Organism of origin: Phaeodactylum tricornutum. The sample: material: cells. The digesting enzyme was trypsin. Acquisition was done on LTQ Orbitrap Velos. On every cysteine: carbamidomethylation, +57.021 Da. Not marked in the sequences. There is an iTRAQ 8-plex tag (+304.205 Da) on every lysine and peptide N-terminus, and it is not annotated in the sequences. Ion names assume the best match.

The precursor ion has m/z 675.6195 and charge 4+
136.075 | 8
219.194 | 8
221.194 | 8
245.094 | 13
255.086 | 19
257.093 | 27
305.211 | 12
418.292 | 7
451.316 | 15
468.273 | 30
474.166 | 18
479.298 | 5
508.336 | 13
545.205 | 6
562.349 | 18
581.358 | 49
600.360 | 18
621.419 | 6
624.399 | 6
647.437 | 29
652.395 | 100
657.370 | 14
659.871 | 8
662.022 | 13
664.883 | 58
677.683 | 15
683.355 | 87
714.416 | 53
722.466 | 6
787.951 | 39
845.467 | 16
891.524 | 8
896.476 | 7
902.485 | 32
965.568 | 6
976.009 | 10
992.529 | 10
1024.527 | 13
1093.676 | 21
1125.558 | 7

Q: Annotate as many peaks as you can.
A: Y immonium at 136.075, PM(+15.99) internal at 245.094, whole tag at 305.211, y1 at 451.316, b1 at 468.273, PM(+15.99)ND internal at 474.166, y5++ at 479.298, b2 at 581.358, y7++ at 600.360, a3 at 624.399, b3 at 652.395, y8++ at 664.883, y14+++ at 683.355, y9++ at 714.416, y10++ at 787.951, y11++ at 845.467, b5 at 896.476, y12++ at 902.485, y13++ at 976.009, y14-CH4SO++ at 992.529, y14++ at 1024.527, b7 at 1125.558

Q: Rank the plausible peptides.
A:
1) YIAPM(+15.99)NDFVEELVNHRK (confidence 0.99)

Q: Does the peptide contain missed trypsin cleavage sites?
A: Total missed: 1 (after R16).

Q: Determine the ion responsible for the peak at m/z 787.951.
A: m/z 787.951 = y10++; the last 10 residues (FVEELVNHRK), charge 2+.